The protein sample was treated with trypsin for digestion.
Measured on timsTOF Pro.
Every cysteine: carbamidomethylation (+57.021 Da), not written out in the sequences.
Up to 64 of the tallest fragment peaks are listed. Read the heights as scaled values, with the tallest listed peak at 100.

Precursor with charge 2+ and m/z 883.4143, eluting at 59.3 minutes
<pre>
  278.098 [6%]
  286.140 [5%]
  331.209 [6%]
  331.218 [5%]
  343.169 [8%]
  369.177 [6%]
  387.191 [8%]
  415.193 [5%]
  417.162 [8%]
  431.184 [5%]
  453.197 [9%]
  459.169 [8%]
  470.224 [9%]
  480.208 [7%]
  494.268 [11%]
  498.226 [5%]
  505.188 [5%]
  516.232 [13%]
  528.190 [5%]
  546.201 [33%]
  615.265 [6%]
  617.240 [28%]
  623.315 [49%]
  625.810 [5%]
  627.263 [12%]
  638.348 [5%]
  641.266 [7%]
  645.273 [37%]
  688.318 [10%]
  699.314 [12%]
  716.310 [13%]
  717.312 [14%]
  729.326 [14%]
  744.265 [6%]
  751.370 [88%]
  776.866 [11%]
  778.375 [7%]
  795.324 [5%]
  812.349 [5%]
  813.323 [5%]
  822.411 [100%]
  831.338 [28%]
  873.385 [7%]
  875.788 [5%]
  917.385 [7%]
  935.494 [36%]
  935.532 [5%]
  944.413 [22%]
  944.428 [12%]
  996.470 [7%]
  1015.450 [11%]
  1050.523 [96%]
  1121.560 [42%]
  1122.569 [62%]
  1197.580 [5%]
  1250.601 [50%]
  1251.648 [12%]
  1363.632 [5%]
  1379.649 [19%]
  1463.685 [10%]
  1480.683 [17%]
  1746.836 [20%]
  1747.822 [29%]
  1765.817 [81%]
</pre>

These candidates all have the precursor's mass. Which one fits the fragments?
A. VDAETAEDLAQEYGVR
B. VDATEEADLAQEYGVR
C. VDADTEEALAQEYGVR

B; VDATEEADLAQEYGVR.

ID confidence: confident
Assignments: 286.140 = b3, 331.209 = y3, 369.177 = b4-H2O, 387.191 = b4, 417.162 = internal DATE, 494.268 = y4, 516.232 = b5, 623.315 = y5, 625.810 = y11++, 627.263 = b6-H2O, 645.273 = b6, 688.318 = a7, 716.310 = b7, 751.370 = y6, 813.323 = b8-H2O, 822.411 = y7, 831.338 = b8, 935.494 = y8, 944.428 = b9, 1015.450 = b10, 1050.523 = y9, 1121.560 = y10, 1250.601 = y11, 1379.649 = y12, 1480.683 = y13, 1765.817 = precursor